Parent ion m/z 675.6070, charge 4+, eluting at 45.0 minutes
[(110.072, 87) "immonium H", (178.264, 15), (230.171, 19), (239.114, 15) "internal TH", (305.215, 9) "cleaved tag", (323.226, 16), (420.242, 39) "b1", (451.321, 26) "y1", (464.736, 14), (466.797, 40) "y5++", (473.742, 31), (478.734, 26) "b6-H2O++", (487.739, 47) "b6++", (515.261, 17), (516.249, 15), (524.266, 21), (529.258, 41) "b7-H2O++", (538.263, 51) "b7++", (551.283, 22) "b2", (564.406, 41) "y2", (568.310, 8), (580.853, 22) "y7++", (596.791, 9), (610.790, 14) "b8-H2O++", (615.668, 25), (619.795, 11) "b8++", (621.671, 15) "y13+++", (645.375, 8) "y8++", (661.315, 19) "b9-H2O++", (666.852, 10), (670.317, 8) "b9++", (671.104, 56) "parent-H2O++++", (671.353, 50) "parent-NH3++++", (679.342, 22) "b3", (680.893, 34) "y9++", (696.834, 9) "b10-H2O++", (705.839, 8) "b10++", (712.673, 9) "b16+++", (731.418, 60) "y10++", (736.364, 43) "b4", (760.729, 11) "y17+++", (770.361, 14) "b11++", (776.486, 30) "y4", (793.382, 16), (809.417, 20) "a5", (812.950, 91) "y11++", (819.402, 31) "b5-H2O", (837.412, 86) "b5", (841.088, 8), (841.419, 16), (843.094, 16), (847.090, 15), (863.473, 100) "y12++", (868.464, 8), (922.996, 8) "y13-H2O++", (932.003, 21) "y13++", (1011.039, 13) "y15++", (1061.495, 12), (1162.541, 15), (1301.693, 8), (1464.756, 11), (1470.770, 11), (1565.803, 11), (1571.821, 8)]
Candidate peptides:
1) (tmtpro)-DMQGTHTYTAELDRPDIK(tmtpro) | firm
Modifications: a TMTpro tag on the N-terminus and a TMTpro tag on K18
Elemental formula: C104[13C]14H189N27[15N]4O38S
Precursor error: +4.0 ppm
Share of listed intensity explained: 78%
Cleavages seen: 15 of 17
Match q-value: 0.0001
From protein: Nebulette (Nebl, Q0II04)
Species: Mus musculus
Neutral mass: 2698.399 Da

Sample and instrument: The sample analysed here came from Mus musculus. Conditions of this sample: material: heart. The protease used was trypsin. The spectra come from Orbitrap Fusion Lumos, and fragmentation was by HCD.